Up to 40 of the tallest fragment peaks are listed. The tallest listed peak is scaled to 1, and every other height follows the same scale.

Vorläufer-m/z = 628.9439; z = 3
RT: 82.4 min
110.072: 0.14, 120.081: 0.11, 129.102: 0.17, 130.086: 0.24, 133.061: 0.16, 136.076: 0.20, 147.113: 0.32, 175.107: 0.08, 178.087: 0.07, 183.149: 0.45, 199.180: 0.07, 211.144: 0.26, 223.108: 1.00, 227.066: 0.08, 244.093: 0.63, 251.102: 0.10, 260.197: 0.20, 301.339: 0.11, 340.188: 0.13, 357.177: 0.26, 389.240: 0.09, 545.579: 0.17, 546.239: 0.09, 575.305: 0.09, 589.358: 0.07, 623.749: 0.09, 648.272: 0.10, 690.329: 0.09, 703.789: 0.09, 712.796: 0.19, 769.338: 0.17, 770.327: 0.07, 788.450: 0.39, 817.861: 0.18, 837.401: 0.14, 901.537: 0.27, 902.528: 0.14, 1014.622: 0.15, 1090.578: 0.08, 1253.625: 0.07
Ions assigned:
110.072,imm. H
120.081,imm. F
129.102,y1-18
130.086,y1-17
136.076,imm. Y
147.113,y1
183.149,int(PL-28)
211.144,int(PL)
223.108,a2
251.102,b2
260.197,y2
340.188,int(PLE)
389.240,y3
545.579,y14^3+
575.305,y5
648.272,y11^2+
690.329,y6
703.789,y12-18^2+
712.796,y12^2+
769.338,y13^2+
817.861,y14^2+
837.401,y7
Sequence: SYPLEMCSHFDADEIK [0.99]
Mods: none
Molecular formula: C82H121N19O28S2
Precursor mass error: +1.5 ppm
Matched intensity: 62%
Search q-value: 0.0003
Protein match: Calcineurin subunit B type 1 (Ppp3r1, Q63810)
Organism: Mus musculus
Observed mass: 1883.810 Da
Termini: one end was not made by the enzyme

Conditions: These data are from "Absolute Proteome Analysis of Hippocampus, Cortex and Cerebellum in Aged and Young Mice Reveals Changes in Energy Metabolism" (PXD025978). Sample origin: Mus musculus. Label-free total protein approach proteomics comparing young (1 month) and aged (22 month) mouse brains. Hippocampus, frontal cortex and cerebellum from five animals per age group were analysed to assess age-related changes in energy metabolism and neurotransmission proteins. Conditions of this sample: strain: C57BL/10J; extract: SDS lysate, MED FASP LysC and trypsin digest. Digest: trypsin. The instrument in this experiment was Q Exactive HF; ions were fragmented by HCD.